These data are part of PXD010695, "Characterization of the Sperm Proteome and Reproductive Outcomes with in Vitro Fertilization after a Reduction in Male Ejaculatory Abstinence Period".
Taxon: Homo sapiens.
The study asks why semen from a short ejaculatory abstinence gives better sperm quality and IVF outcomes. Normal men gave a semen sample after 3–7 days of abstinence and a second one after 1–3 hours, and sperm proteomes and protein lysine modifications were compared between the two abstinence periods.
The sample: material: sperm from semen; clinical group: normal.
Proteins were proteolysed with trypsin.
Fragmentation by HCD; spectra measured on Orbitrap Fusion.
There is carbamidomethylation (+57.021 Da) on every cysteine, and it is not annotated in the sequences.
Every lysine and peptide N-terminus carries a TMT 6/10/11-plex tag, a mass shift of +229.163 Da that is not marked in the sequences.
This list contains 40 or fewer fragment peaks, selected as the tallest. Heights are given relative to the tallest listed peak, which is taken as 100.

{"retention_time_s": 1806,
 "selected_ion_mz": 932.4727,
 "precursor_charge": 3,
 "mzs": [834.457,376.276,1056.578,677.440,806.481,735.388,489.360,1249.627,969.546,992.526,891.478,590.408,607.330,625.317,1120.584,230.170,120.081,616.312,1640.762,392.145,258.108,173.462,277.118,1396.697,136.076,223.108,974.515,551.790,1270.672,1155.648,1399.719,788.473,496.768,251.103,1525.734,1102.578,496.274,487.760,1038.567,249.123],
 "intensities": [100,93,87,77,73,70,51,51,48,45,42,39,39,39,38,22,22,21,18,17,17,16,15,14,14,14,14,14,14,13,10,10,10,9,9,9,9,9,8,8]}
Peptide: VYDQVGTQEFEDVSYESTLK 0.99
Molecular formula: C119[13C]8H193N25[15N]2O43
Calculated monoisotopic mass: 2794.3955 Da
Explained intensity: 90%
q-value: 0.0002
Source protein: Thimet oligopeptidase (THOP1, P52888)
Protein's organism: Homo sapiens
Precursor neutral mass: 2794.396 Da
Peak annotations: 834.46 (b(5)), 376.28 (y(1)), 1056.58 (y(7)), 677.44 (y(4)), 806.48 (y(5)), 735.39 (b(4)), 489.36 (y(2)), 1249.63 (b(9)), 969.55 (y(6)), 992.53 (b(7)), 891.48 (b(6)), 590.41 (y(3)), 607.33 (b(3)), 1120.58 (b(8)), 230.17 (cleaved tag), 120.08 (immonium F), 1640.76 (b(12)), 392.15 (internal FED), 258.11 (internal QE), 277.12 (internal EF), 1396.70 (b(10)), 136.08 (immonium Y), 223.11 (internal SY-28), 974.52 (b(7)-18), 1270.67 (y(9)), 1155.65 (y(8)), 1399.72 (y(10)), 788.47 (y(5)-18), 251.10 (internal SY), 1525.73 (b(11)), 1102.58 (b(8)-18), 1038.57 (y(7)-18), 249.12 (internal EF-28)